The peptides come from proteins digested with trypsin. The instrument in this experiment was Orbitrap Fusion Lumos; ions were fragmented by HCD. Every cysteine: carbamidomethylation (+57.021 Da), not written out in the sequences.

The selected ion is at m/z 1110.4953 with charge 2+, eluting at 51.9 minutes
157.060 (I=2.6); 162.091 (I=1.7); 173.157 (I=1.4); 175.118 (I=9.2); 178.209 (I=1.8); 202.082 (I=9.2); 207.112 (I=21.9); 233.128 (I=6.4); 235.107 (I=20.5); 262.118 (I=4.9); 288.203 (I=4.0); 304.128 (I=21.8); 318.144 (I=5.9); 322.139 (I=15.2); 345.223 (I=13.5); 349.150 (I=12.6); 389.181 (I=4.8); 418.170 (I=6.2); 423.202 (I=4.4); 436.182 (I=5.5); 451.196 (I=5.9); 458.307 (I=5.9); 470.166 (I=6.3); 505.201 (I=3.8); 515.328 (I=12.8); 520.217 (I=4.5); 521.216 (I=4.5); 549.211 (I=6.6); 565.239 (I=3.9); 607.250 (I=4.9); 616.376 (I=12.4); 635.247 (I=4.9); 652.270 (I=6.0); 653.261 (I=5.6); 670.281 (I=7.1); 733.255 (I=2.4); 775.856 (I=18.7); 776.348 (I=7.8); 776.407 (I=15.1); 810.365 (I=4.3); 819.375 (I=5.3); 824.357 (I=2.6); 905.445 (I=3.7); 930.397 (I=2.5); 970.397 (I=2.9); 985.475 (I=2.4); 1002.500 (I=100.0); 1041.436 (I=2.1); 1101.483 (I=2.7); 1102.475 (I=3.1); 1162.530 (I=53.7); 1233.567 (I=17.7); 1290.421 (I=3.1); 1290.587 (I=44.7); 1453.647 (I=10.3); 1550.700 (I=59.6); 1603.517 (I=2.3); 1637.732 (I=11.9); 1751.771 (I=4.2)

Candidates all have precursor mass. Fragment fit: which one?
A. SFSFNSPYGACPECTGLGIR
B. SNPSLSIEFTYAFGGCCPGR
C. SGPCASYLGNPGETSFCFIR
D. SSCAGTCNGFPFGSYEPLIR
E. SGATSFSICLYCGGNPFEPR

A
The b and y ion matches total 22 for A, 2 for B, 2 for C, 2 for D and 1 for E.

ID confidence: confident
Explained peaks:
175.12: y(1) +R
288.20: y(2) +I
345.22: y(3) +G
458.31: y(4) +L
515.33: y(5) +G
616.38: y(6) +T
776.41: y(7) +C
905.45: y(8) +E
1002.50: y(9) +P
1162.53: y(10) +C
1233.57: y(11) +A
1290.59: y(12) +G
1453.65: y(13) +Y
1550.70: y(14) +P
775.86: y(14)^2+
1637.73: y(15) +S
819.38: y(15)^2+
1751.77: y(16) +N
235.11: b(2) +SF
322.14: b(3) +S
670.28: b(6) +FNS
930.40: b(8) +PY
985.48: y(9)-NH3
810.37: y(15)-H2O^2+
304.13: b(3)-H2O
451.20: b(4)-H2O
565.24: b(5)-H2O
652.27: b(6)-H2O
970.40: b(9)-NH3
1041.44: b(10)-NH3
207.11: a(2)
1101.48: parent-H2O^2+
202.08: internal NS
262.12: internal FN
318.14: internal PYG
349.15: internal SFN
389.18: internal PYGA
436.18: internal SFNS
549.21: internal PYGAC